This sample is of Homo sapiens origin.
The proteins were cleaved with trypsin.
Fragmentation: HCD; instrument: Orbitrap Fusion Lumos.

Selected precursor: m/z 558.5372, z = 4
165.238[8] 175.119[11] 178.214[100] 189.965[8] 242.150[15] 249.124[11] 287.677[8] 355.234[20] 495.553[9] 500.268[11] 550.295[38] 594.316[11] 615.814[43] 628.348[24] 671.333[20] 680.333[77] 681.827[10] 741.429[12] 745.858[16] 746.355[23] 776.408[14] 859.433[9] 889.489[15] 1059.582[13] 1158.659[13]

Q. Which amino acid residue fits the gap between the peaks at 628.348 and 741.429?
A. It works out to 113.081, which fits leucine or isoleucine (L/I) (residue mass 113.084).

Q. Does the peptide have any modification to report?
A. Yes, list carbamidomethylation on C5.

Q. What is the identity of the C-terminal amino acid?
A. Residue: arginine (R).

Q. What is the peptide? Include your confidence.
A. IQLLC[+57.0215]LMEMTFTRPANHR (confident)

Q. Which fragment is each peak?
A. 175.119 y(1); 242.150 b(2); 249.124 internal TF; 355.234 b(3); 550.295 y(9)++; 594.316 y(5); 615.814 y(10)++; 628.348 b(5); 671.333 y(11)-H2O++; 680.333 y(11)++; 741.429 b(6); 745.858 y(12)++; 746.355 y(12)++ 13C; 859.433 b(14)-NH3++

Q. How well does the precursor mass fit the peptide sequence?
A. Theoretical m/z 558.5366; mass error +1.1 ppm.